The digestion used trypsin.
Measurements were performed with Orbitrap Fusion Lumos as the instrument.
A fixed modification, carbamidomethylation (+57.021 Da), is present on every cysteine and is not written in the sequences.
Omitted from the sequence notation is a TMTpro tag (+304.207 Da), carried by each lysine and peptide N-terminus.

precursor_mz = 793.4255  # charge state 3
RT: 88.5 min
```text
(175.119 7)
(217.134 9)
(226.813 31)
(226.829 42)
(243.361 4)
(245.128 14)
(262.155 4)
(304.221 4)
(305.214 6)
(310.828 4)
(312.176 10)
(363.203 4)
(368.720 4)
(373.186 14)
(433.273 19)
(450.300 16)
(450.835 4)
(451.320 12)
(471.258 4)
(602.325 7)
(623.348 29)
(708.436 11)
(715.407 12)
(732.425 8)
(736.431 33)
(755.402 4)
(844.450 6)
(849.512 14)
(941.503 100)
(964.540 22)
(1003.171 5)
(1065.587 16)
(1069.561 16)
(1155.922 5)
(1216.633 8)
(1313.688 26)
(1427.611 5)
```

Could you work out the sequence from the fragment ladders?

The precursor at m/z 793.4255 with charge 3+ has a neutral mass of 2377.255 Da.

y series, C-terminal end first, starting from the mass of water plus a proton (19.018):
y1 175.119: +156.101 = R
y? 602.325: +427.206 = a gap that this step does not resolve
y? 715.407: +113.082 = L/I
y? 844.450: +129.043 = E
y? 941.503: +97.053 = P
y? 1069.561: +128.058 = Q
y? 1216.633: +147.072 = F
y? 1313.688: +97.055 = P
Whole peptide (MH+) minus the last y ion: 1064.57 = a gap that this step does not resolve

For the b series, read from the N-terminus and start from a proton (1.007):
b1 433.273: +432.266 = Q with the terminal +304.21
b2 623.348: +190.075 = W(+3.99)
b3 736.431: +113.083 = L/I
b4 849.512: +113.081 = L/I
b5 964.540: +115.028 = D
b6 1065.587: +101.047 = T

Together the steps give QW(+3.99)LLDTPFQPEL<427.206>R, with each open stretch written as its mass. Mass does not tell L from I, so L stands for either.

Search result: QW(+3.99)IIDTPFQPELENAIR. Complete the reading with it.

Gap 427.206 -> ENAI (427.207)
Calculated mass 2377.260 Da; observed 2377.255 Da.

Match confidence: 0.90
Marked peaks: 175.119 is y1 | 217.134 is internal PF-CO | 245.128 is internal PF | 305.214 is intact tag | 373.186 is internal PFQ | 433.273 is b1 | 471.258 is y8++ | 602.325 is y5 | 623.348 is b2 | 708.436 is a3 | 715.407 is y6 | 736.431 is b3 | 844.450 is y7 | 849.512 is b4 | 941.503 is y8 | 964.540 is b5 | 1065.587 is b6 | 1069.561 is y9 | 1216.633 is y10 | 1313.688 is y11